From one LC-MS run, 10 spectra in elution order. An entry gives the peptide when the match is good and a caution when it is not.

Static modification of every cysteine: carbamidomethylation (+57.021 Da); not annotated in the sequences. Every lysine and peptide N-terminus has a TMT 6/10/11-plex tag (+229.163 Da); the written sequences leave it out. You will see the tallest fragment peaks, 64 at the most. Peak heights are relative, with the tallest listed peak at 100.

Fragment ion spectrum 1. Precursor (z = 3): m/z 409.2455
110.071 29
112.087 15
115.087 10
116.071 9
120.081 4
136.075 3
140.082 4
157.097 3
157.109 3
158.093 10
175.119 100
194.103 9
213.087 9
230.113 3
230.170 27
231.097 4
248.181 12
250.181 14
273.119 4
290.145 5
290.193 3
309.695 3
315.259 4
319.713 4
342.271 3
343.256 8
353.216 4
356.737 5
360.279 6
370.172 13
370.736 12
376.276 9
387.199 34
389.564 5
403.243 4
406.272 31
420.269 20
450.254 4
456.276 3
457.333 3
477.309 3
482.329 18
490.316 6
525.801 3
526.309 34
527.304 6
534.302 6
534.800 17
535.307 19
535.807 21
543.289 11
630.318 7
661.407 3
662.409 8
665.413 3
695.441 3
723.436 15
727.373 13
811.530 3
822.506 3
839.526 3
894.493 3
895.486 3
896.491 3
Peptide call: IRPSGVPDR [secure]
Molecular formula: C50[13C]4H93N16[15N]O15
Precursor error: +0.4 ppm
Share of listed intensity explained: 60%
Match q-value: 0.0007
Source protein: Ig lamda chain variable region (A0A6B9SBP8)
Protein positions: 56-64
Protein's organism: Bos taurus
Observed mass: 1224.715 Da
Specificity: one end was not made by the enzyme
Labelled peaks: Imm-R-NH3 at 112.087; int(GV) at 157.097; y1-H2O at 157.109; y1-NH3 at 158.093; y1 at 175.119; y3++ at 194.103; int(PD) at 213.087; whole tag at 230.170; b2++ at 250.181; y2-NH3 at 273.119; y2 at 290.145; b3-NH3++ at 290.193; a1 at 315.259; b1 at 343.256; y3-NH3 at 370.172; b5++ at 370.736; y3 at 387.199; parent-H2O+++ at 403.243; b6++ at 420.269; b2-NH3 at 482.329; b8++ at 526.309; y5 at 543.289; y6 at 630.318; b5-NH3 at 723.436; y7 at 727.373; a6 at 811.530; b6-NH3 at 822.506; b6 at 839.526

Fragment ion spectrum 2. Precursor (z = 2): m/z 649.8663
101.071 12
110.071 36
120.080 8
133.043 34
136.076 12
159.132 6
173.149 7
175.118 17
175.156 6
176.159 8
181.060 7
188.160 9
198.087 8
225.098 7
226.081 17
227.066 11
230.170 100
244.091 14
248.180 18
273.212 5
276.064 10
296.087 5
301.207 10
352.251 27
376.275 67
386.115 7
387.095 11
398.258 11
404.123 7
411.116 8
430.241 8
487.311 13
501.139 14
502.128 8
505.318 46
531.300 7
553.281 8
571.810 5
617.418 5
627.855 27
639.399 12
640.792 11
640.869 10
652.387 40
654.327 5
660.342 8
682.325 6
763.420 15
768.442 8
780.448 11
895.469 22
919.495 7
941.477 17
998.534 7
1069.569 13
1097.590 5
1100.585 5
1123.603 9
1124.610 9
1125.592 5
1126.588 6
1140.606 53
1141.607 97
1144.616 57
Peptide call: ATEEQLK + a sodium ion in place of a proton (+21.982 Da) (site open) [outside chance]
Observed mass: 1297.718 Da
Labelled peaks: Imm-Q at 101.071; whole tag at 230.170; a1 at 273.212; b1 at 301.207; y1 at 376.275; b3 at 531.300; y3 at 617.418; parent-H2O++ at 640.869; a4 at 654.327; b4 at 682.325; y4 at 768.442; y6 at 998.534

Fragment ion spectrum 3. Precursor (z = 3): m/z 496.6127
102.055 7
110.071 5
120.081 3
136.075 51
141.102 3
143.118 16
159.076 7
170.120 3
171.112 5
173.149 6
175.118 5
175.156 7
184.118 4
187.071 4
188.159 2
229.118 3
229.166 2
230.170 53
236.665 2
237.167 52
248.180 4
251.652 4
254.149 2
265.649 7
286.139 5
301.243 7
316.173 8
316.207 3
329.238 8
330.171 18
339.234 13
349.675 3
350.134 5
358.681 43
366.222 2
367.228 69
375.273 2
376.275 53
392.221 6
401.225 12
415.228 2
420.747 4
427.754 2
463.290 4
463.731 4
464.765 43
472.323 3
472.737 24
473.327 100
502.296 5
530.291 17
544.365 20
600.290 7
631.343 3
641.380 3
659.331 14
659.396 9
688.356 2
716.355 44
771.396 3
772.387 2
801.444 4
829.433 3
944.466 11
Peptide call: no reliable match
Observed mass: 1486.816 Da

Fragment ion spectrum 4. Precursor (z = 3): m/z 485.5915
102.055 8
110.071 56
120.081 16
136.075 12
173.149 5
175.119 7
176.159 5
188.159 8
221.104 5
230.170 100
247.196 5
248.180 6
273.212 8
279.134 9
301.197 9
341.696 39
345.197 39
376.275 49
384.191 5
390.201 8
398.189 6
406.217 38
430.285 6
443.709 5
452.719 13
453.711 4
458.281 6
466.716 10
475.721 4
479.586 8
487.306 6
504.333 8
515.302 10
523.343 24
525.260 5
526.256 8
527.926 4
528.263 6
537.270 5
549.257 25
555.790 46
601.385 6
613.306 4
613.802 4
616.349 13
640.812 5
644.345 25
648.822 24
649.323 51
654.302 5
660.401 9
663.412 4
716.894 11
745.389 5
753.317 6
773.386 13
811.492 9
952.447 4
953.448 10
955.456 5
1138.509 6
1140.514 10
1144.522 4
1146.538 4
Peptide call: DLGEEHFK + a sodium ion in place of a proton (+21.982 Da) (site open) [probable]
Source protein: Albumin (ALB, P02769)
Protein positions: 37-44
Protein's organism: Bos taurus
Observed mass: 1453.753 Da
Labelled peaks: Imm-E at 102.055; Imm-H at 110.071; Imm-F at 120.081; whole tag at 230.170; b1 at 345.197; y1 at 376.275; y4++ at 406.217; a2 at 430.285; b2 at 458.281; b6++ at 466.716; parent-H2O+++ at 479.586; a3 at 487.306; b3 at 515.302; y2 at 523.343; y7++ at 555.790; a4 at 616.349; b4 at 644.345; y3 at 660.401

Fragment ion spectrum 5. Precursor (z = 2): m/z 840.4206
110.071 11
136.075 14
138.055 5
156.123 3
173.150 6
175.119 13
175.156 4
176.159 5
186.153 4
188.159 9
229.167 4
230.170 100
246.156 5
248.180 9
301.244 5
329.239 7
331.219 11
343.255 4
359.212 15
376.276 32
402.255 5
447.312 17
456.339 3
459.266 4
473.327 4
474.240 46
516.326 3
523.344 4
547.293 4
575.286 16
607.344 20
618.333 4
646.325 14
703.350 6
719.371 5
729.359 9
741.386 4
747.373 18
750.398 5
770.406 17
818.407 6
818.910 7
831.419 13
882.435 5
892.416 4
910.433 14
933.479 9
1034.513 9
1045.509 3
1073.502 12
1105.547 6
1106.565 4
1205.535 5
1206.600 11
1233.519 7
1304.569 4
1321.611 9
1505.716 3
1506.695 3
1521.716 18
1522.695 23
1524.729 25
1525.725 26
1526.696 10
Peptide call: EDTATYYCAK [secure]
Molecular formula: C68[13C]8H116N14[15N]2O24S
Precursor error: -0.7 ppm
Share of listed intensity explained: 63%
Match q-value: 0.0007
Observed mass: 1678.827 Da
Specificity: one end was not made by the enzyme
Labelled peaks: Imm-Y at 136.075; whole tag at 230.170; a1 at 331.219; b1 at 359.212; y1 at 376.276; y2 at 447.312; b2 at 474.240; a3 at 547.293; b3 at 575.286; y3 at 607.344; a4 at 618.333; b4 at 646.325; b5-H2O at 729.359; b5 at 747.373; y4 at 770.406; parent-H2O++ at 831.419; a6 at 882.435; b6-H2O at 892.416; b6 at 910.433; y5 at 933.479; y6 at 1034.513; a7 at 1045.509; b7 at 1073.502; y7 at 1105.547; a8 at 1205.535; y8 at 1206.600; b8 at 1233.519; b9 at 1304.569; y9 at 1321.611

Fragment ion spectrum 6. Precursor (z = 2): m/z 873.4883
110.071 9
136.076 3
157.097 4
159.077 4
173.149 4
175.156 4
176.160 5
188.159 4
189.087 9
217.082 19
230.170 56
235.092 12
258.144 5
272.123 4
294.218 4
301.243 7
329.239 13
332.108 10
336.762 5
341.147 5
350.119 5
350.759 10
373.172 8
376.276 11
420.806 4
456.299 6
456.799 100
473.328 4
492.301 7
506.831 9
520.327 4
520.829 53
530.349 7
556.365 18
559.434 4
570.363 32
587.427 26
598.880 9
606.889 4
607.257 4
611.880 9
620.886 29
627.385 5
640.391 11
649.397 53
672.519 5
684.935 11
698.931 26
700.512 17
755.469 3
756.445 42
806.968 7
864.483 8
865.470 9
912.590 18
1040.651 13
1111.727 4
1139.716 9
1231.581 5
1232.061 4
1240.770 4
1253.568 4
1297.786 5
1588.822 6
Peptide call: KLPDQVTGVDTD [secure]
Molecular formula: C70[13C]8H130N16[15N]2O26
Precursor error: +0.4 ppm
Share of listed intensity explained: 56%
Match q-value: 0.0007
Source protein: Inter-alpha-trypsin inhibitor heavy chain H1 (ITIH1, Q0VCM5)
Protein positions: 656-667
Protein's organism: Bos taurus
Observed mass: 1744.962 Da
Specificity: one end was not made by the enzyme
Labelled peaks: int(GV) at 157.097; int(TG) at 159.077; y2-H2O at 217.082; whole tag at 230.170; y2 at 235.092; int(VTG) at 258.144; int(GVD) at 272.123; y3-H2O at 332.108; int(PDQ) at 341.147; y3 at 350.119; int(TGVD) at 373.172; a1 at 559.434; b6++ at 570.363; b1 at 587.427; y6 at 607.257; b7-H2O++ at 611.880; b7++ at 620.886; b8-H2O++ at 640.391; b8++ at 649.397; a2 at 672.519; b9++ at 698.931; b2 at 700.512; b10++ at 756.445; b11++ at 806.968; parent-H2O++ at 864.483; b4 at 912.590; b5 at 1040.651; a6 at 1111.727; b6 at 1139.716; b7 at 1240.770; b8 at 1297.786

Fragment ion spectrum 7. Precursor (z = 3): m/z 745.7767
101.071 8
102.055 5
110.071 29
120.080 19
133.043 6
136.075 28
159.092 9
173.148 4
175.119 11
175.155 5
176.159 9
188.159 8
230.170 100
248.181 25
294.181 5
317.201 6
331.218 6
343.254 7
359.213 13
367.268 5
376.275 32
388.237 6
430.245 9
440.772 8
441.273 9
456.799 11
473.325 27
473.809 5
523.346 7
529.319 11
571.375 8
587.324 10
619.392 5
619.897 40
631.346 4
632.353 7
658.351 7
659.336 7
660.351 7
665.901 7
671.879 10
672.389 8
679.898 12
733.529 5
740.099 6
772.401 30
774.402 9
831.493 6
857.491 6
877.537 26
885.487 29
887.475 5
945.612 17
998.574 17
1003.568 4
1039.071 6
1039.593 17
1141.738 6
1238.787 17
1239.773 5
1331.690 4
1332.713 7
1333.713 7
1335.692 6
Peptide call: EAVMNINKPGSLFK [secure]
Molecular formula: C93[13C]12H174N21[15N]3O26S
Precursor error: +0.8 ppm
Share of listed intensity explained: 34%
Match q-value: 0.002
Source protein: Vitamin K-dependent protein S (PROS1, P07224)
Protein positions: 402-415
Protein's organism: Bos taurus
Observed mass: 2234.308 Da
Labelled peaks: Imm-E at 102.055; Imm-F at 120.080; whole tag at 230.170; a1 at 331.218; b1 at 359.213; y1 at 376.275; b2 at 430.245; y2 at 523.346; b3 at 529.319; y3-NH3 at 619.392; b4 at 660.351; b8++ at 679.898; parent-NH3+++ at 740.099; b5 at 774.402; y6 at 877.537; b6 at 887.475

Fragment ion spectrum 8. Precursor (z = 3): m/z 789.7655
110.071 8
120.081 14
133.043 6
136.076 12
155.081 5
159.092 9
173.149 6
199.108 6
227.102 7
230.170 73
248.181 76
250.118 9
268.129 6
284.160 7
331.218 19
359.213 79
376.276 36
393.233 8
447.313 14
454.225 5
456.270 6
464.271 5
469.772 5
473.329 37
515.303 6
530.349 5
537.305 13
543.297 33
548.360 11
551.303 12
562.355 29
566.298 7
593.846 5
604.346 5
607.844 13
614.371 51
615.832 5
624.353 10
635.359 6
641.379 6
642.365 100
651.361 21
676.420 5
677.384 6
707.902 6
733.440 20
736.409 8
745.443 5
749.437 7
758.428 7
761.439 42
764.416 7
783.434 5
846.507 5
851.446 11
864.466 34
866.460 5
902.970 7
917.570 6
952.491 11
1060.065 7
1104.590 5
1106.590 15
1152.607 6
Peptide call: SSVTFDCSLGPEVANVPK isolated at M+2 [outside chance]
Observed mass: 2366.275 Da (M+2 peak)
Labelled peaks: Imm-F at 120.081; Imm-C(cam) at 133.043; whole tag at 230.170; y1 at 376.276; y2 at 473.329; b4 at 604.346; b6 at 866.460

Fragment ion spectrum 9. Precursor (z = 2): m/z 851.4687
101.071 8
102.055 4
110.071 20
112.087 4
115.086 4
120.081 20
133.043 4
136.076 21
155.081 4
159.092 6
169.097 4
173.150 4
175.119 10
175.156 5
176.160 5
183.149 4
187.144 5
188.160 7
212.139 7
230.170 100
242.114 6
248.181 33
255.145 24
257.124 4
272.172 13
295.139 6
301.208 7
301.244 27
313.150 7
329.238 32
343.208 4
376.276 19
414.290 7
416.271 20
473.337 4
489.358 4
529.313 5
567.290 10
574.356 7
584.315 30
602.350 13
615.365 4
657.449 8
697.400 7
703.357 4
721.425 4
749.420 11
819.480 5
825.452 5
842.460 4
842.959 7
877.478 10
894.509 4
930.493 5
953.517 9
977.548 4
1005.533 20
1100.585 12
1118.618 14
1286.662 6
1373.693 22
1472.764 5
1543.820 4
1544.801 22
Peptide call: VSWFQQIPGSAPR [secure]
Molecular formula: C76[13C]4H121N20[15N]O20
Precursor error: +1.6 ppm
Share of listed intensity explained: 67%
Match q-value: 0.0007
Observed mass: 1700.923 Da
Specificity: one end was not made by the enzyme
Labelled peaks: Imm-Q at 101.071; Imm-R-NH3 at 112.087; Imm-F at 120.081; int(PG) at 155.081; Imm-W at 159.092; int(AP) at 169.097; y1 at 175.119; whole tag at 230.170; int(PGS) at 242.114; y2-NH3 at 255.145; int(QQ) at 257.124; y2 at 272.172; a1 at 301.244; int(PGSA) at 313.150; b1 at 329.238; y3 at 343.208; b2 at 416.271; y6-NH3 at 567.290; a3 at 574.356; y6 at 584.315; b3 at 602.350; y7 at 697.400; a4 at 721.425; b4 at 749.420; y8 at 825.452; parent-H2O++ at 842.460; parent-NH3++ at 842.959; b5 at 877.478; y9 at 953.517; b6 at 1005.533; y10 at 1100.585; b7 at 1118.618; y11 at 1286.662; y12 at 1373.693

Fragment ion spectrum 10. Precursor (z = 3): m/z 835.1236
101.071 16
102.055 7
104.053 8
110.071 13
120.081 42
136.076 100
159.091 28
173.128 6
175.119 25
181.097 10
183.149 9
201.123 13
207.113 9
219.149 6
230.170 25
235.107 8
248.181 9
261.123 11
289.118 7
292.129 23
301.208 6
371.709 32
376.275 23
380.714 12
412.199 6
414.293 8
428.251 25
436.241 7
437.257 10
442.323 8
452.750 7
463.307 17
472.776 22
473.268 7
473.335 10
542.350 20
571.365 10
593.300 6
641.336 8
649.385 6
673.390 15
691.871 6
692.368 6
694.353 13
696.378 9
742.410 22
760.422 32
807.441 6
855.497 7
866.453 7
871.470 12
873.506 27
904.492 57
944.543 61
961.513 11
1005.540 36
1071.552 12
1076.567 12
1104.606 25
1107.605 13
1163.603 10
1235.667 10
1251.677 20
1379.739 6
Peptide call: ALQMSLAYQFVTP(ox)LTSMTVR isolated at M+1 [probable]
Molecular formula: C109[13C]4H185N26[15N]O32S2
Share of listed intensity explained: 43%
Source protein: Inter-alpha-trypsin inhibitor heavy chain H1 (ITIH1, Q0VCM5)
Protein positions: 588-607
Protein's organism: Bos taurus
Observed mass: 2502.349 Da (M+1 peak)
Labelled peaks: Imm-Q at 101.071; Imm-M at 104.053; Imm-F at 120.081; Imm-Y at 136.076; y1 at 175.119; whole tag at 230.170; b1 at 301.208; b2 at 414.293; b3 at 542.350; b4 at 673.390; y6 at 694.353; b5-H2O at 742.410; b5 at 760.422; y7 at 807.441; b6-H2O at 855.497; b6 at 873.506; b7 at 944.543; b8 at 1107.605; b9 at 1235.667

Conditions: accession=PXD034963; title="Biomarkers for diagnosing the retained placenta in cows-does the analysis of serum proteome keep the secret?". Source organism: Bos taurus. The study asked whether the serum proteome of dairy cows reveals biomarkers of retained placenta. Serum collected 12-24 h after calving from 9 cows with retained placenta and 6 with physiologic puerperium was compared by TMT-labelled LC-MS/MS, with each run holding five samples plus a pooled internal standard. Sample details: material: serum; time: 12-24 h after calving; mixed groups: retained placenta and physiologic puerperium samples plus pooled internal standard. Digestion protease: trypsin. The data come from Q Exactive.